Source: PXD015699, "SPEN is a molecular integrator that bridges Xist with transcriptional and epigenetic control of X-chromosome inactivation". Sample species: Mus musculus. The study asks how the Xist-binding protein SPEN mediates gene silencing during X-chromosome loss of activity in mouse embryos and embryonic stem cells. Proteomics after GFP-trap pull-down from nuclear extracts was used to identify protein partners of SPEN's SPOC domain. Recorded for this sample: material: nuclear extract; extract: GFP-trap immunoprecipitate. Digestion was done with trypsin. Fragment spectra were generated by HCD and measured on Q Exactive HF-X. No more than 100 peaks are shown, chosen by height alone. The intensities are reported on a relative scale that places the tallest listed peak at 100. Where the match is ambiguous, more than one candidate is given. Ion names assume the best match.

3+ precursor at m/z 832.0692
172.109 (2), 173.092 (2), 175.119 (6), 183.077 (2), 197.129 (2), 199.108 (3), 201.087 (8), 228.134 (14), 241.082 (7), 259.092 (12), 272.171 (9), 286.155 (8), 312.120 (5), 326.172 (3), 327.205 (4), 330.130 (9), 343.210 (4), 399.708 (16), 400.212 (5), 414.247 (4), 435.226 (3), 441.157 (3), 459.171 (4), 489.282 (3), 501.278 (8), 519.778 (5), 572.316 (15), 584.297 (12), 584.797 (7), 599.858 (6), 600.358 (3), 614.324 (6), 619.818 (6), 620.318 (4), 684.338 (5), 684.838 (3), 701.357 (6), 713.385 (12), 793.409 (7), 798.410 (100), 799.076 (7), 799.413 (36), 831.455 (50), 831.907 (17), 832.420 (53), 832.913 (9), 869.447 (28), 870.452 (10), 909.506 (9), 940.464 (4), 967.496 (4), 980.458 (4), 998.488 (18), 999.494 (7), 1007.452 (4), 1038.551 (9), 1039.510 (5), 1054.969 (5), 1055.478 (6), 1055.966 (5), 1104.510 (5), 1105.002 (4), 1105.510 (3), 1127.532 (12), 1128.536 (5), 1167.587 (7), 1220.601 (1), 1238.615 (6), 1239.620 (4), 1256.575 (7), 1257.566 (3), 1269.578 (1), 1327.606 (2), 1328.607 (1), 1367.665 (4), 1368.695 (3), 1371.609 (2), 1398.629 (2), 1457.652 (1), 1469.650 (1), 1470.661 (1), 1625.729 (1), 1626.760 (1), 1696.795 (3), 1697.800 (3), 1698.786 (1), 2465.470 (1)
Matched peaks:
172.109 → y3++
173.092 → internal EA-CO
175.119 → y1
183.077 → internal EA-H2O
197.129 → internal PV
201.087 → internal EA
228.134 → b2
241.082 → internal EE-H2O
259.092 → internal EE
272.171 → y2
312.120 → internal EEA-H2O
326.172 → internal EPV
327.205 → b3
330.130 → internal EEA
343.210 → y3
399.708 → y8++
400.212 → y8++ 13C
414.247 → y4
435.226 → y9++
459.171 → internal EEAE
501.278 → y5
519.778 → b9++
572.316 → y6
584.297 → b10++
584.797 → b10++ 13C
619.818 → b11++
620.318 → b11++ 13C
684.338 → b12++
684.838 → b12++ 13C
701.357 → y7
713.385 → b6
793.409 → b7-NH3
798.410 → y8
799.413 → y8 13C
869.447 → y9
870.452 → y9 13C
909.506 → b8
998.488 → y10
999.494 → y10 13C
1038.551 → b9
1127.532 → y11
1128.536 → y11 13C
1167.587 → b10
1220.601 → b11-H2O
1238.615 → b11
1239.620 → b11 13C
1256.575 → y12
1327.606 → y13
1328.607 → y13 13C
1367.665 → b12
1696.795 → b15
1697.800 → b15 13C
Top hit: VQVKEEPVEEAEEEAPEASAAPR 0.99
Mods: none
Formula: C105H168N28O42
Source protein: Zinc finger and BTB domain containing 21 (Zbtb21, E9Q444)
Residues: 904-926
Species: Mus musculus
Neutral mass: 2493.186 Da
Order taken from the database: V1-Q2, K4-E6, P7-V8